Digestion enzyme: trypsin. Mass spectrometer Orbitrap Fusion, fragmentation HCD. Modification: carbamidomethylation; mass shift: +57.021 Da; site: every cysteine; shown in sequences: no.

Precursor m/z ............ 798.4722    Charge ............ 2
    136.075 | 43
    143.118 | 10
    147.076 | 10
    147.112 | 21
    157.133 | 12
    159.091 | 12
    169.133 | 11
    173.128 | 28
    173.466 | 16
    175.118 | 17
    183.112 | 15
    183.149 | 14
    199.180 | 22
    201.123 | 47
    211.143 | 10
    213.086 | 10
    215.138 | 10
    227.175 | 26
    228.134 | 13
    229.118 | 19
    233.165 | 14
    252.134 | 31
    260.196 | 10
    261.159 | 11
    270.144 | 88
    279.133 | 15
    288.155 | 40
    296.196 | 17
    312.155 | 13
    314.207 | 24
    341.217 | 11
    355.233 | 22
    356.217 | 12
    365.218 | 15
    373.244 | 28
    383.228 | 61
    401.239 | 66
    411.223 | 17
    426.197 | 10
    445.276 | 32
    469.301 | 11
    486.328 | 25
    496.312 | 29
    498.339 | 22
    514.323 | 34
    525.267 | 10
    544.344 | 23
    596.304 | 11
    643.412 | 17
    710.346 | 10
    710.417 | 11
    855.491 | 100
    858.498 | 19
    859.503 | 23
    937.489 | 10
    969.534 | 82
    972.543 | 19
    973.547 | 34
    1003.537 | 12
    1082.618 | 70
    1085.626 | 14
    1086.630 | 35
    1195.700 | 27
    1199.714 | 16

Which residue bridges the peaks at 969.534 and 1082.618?
The difference is 113.084, which corresponds to leucine or isoleucine (L/I), residue mass 113.084.

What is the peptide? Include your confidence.
LSSLLINPDVVNALK (99%)

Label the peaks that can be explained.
[(147.11, "y1"), (260.20, "y2"), (445.28, "y4"), (544.34, "y5"), (643.41, "y6"), (855.49, "y8"), (969.53, "y9"), (1082.62, "y10"), (1195.70, "y11"), (201.12, "b2"), (288.16, "b3"), (401.24, "b4"), (514.32, "b5"), (314.21, "y3-NH3"), (183.11, "b2-H2O"), (270.14, "b3-H2O"), (383.23, "b4-H2O"), (496.31, "b5-H2O"), (173.13, "a2"), (373.24, "a4"), (486.33, "a5"), (199.18, "internal-LL-CO"), (213.09, "internal-PD"), (227.18, "internal-LL"), (228.13, "internal-IN"), (312.16, "internal-PDV"), (341.22, "internal-LIN"), (411.22, "internal-PDVV"), (426.20, "internal-NPDV"), (525.27, "internal-PDVVN"), (596.30, "internal-PDVVNA")]

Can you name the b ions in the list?
b2, b3, b4 and b5.